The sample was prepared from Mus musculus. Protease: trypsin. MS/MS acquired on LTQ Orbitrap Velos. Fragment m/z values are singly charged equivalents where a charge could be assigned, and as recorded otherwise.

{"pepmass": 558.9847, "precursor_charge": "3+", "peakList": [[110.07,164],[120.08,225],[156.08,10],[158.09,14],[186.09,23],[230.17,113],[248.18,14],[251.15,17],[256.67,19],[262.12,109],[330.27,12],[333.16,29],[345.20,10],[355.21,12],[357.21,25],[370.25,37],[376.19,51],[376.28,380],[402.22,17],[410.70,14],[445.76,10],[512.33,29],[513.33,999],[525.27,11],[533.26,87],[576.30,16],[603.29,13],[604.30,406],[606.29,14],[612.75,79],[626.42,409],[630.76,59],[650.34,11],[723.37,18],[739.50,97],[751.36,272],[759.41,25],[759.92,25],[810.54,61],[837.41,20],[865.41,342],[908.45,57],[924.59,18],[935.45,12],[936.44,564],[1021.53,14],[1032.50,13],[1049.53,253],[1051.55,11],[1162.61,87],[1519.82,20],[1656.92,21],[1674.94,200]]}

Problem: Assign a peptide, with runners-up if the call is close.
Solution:
1) (tmt)-DGMAFNALIHK(tmt), probability 0.99

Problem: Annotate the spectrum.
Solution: 513.33: y2, 936.44: b7, 626.42: y3, 604.30: b4, 376.28: y1, 865.41: b6, 751.36: b5, 1049.53: b8, 120.08: F immonium, 1674.94: parent, 110.07: H immonium, 230.17: cleaved tag, 262.12: FN internal, 739.50: y4, 533.26: b3, 1162.61: b9, 810.54: y5, 908.45: a7, 370.25: y4++, 333.16: AFN internal, 186.09: NA internal, 924.59: y6, 723.37: a5, 251.15: IH internal, 402.22: b2, 576.30: a4, 1021.53: a8, 158.09: NA-CO internal, 1032.50: b8-NH3, 650.34: b10++, 345.20: b1

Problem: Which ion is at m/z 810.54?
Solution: The signal at m/z 810.54 is annotated y5: the last 5 residues (ALIHK), charge 1+.

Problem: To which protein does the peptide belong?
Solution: Spectrin beta chain, non-erythrocytic 1 (Sptbn1, Q62261), residues 204 to 214.

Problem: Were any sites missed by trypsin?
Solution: Zero.

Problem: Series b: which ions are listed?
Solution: b1, b2, b3, b4, b5, b6, b7, b8, b9 and b10.